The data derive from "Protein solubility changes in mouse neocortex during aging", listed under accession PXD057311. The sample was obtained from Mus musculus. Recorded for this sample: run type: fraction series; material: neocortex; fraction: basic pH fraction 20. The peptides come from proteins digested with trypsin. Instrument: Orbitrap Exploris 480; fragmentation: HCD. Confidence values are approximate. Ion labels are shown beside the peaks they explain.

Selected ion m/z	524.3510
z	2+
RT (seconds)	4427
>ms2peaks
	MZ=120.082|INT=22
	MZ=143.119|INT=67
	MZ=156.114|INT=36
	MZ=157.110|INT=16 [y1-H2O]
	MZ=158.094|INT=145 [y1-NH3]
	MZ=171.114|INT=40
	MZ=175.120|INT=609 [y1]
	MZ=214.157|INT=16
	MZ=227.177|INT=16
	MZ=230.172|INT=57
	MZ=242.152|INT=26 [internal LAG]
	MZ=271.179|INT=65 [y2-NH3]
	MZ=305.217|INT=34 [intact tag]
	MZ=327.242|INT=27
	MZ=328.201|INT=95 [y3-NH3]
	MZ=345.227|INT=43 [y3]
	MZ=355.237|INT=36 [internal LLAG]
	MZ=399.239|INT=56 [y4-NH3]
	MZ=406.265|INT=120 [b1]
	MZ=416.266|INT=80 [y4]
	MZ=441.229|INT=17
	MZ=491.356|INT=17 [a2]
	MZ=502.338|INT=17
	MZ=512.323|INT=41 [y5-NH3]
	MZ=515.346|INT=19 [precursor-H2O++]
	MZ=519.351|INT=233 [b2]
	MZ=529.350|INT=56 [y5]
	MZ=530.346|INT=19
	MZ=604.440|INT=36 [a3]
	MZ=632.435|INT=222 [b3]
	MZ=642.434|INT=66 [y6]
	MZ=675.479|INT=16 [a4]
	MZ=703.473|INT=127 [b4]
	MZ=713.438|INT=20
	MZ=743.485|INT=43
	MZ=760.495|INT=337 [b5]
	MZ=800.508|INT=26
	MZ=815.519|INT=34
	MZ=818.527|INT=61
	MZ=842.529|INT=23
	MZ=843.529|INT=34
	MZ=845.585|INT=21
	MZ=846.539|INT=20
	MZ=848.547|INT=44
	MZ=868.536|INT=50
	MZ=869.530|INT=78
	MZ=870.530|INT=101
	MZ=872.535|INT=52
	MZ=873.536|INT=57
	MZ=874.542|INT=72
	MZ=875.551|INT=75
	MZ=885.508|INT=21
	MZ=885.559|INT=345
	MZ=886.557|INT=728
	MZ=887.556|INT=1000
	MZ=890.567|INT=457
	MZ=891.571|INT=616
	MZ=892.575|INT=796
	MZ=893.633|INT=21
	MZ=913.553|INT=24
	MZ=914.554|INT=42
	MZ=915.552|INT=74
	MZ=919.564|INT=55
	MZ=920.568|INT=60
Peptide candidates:
1) [TMTpro]-TLLAGIR: 99%
Modified residues: a TMTpro tag on the N-terminus; Chemical formula: C41[13C]7H87N11[15N]2O12; Monoisotopic mass: 1046.6773 Da; Precursor mass error: +9.7 ppm; Intensity explained: 32%; Cleavages seen: 6 of 6; Taxon: Mus musculus; Precursor neutral mass: 1046.687 Da